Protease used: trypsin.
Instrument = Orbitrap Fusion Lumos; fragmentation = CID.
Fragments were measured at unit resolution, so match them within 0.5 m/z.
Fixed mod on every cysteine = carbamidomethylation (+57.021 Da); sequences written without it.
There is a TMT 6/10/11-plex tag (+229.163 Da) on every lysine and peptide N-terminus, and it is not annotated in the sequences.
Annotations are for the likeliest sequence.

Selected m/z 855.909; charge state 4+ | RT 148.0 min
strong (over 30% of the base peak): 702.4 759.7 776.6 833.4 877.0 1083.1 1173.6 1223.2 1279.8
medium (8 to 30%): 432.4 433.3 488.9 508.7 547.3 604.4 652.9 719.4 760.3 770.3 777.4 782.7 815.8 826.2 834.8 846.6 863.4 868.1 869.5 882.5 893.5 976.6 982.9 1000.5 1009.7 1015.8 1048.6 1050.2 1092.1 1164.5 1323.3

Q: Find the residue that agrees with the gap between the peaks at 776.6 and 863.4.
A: The difference is 86.8, which corresponds to serine (S), residue mass 87.0.

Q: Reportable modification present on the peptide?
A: No.

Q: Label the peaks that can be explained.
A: 433.3 = y2 +GK, 547.3 = y3 +N, 604.4 = y4 +G, 719.4 = y5 +D, 776.6 = y6 +G, 863.4 = y7 +S, 432.4 = y7^2, 976.6 = y8 +I, 488.9 = y8^2, 834.8 = y14^2, 1009.7 = y17^2 +DFS, 508.7 = b8^2, 652.9 = b10^2 +CQ, 760.3 = b12^2 +VD, 833.4 = b13^2 +F, 877.0 = b14^2 +S, 982.9 = b16^2 +PD, 1048.6 = b17^2 +M, 1092.1 = b18^2 +S, 1173.6 = b19^2 +Y, 1223.2 = b20^2 +V, 1279.8 = b21^2 +I, 1323.3 = b22^2 +S, 869.5 = y15-H2O^2, 1000.5 = y17-H2O^2, 1050.2 = y18-H2O^2, 868.1 = b14-H2O^2, 1083.1 = b18-H2O^2, 1164.5 = b19-H2O^2, 702.4 = b11^2 or y5-NH3, 777.4 = y6 13C

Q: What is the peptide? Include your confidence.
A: GHMVAGYACQVDFSPDMSYVISGDGNGK, high, 99%